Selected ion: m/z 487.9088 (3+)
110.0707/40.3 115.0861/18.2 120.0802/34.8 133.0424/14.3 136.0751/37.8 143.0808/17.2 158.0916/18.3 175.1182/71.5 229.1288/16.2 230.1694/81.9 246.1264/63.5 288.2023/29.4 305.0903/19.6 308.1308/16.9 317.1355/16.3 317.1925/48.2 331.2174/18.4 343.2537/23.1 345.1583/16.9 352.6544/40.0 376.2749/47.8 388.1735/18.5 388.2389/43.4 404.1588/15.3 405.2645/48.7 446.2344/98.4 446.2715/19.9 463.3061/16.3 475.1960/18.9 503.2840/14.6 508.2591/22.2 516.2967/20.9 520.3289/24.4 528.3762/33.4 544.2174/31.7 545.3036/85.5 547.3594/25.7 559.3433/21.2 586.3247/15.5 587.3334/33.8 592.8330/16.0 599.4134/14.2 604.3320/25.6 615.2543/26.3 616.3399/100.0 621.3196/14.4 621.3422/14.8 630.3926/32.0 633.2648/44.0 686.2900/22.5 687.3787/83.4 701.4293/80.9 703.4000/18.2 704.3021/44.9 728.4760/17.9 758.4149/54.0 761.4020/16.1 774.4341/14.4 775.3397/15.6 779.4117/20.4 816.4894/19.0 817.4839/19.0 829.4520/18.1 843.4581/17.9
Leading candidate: C[Carbamidomethyl]SGVASAAAAAVEAAR
How sure: 0.99
Modifications: carbamidomethylation on C1; Monoisotopic mass: 1460.7042 Da; Cleavages seen: 11 of 15; Organism: Felis catus; Measured neutral mass: 1460.705 Da; Residues the ladder does not order: C1-G3, S6-A7
Annotation:
616.3399 → y6
446.2344 → y4
545.3036 → y5
687.3787 → y7
175.1182 → y1
758.4149 → y8
317.1925 → y3
704.3021 → b8
633.2648 → b7
544.2174 → b6-H2O
615.2543 → b7-H2O
686.2900 → b8-H2O
305.0903 → b3
475.1960 → b5
158.0916 → y1-NH3
115.0861 → int(AA-CO)
829.4520 → y9
143.0808 → int(AA)
229.1288 → y2-NH3
775.3397 → b9
404.1588 → b4
133.0424 → a1

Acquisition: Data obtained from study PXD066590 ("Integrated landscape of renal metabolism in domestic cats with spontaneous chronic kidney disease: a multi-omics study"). organism=Felis catus. Digestion: trypsin. The data come from Orbitrap Fusion Lumos.